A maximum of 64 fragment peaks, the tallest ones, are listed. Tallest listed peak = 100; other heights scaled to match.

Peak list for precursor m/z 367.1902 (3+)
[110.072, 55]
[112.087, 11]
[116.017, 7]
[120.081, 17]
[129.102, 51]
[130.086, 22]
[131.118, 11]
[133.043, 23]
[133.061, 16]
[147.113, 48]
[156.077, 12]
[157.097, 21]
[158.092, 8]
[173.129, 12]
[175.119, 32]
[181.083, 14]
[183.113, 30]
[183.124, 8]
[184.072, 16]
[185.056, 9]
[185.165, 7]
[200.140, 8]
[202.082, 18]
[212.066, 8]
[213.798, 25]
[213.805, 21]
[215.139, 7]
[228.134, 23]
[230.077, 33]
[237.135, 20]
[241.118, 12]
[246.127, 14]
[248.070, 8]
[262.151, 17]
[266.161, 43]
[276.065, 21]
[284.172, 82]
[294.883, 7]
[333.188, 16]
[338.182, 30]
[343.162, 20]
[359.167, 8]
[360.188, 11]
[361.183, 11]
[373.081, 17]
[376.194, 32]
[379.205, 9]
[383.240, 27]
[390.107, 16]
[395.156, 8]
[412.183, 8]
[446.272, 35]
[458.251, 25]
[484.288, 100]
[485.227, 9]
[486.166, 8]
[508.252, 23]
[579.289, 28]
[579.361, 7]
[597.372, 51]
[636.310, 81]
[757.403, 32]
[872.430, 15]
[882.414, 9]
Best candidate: LNDC[Carbamidomethyl]ITVHK (confidence 99%)
Modified residues: carbamidomethylation on C4
Elemental formula: C46H78N14O15S
Calculated monoisotopic mass: 1098.5492 Da
Mass error: -0.4 ppm
Bond coverage: 7 of 8
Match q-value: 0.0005
Neutral mass: 1098.549 Da
Residues the ladder does not order: L1-N2
Interpreted peaks: 110.072 Imm-H | 129.102 y1-18 | 130.086 y1-17 | 133.043 Imm-C(cam) | 147.113 y1 | 200.140 a2 | 228.134 b2 | 266.161 y2-18 | 284.172 y2 | 338.182 internal TVH | 343.162 b3 | 361.183 precursor-18^3 | 379.205 y6^2 | 383.240 y3 | 390.107 internal NDC[Carbamidomethyl] | 484.288 y4 | 485.227 y8-17^2 | 486.166 b4-17 | 579.361 y5-18 | 597.372 y5 | 757.403 y6 | 872.430 y7

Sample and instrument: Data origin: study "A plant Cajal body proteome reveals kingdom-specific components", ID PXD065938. Material from Nicotiana benthamiana was analysed. Conditions of this sample: material: leaf; extract: streptavidin-enriched biotinylated proteins; treatment: biotin labelling; method: Q Exactive HF, top7; pooled peak list. Proteins were subjected to digestion with trypsin. Fragment peaks have been charge-reduced to 1+ wherever their charge could be determined.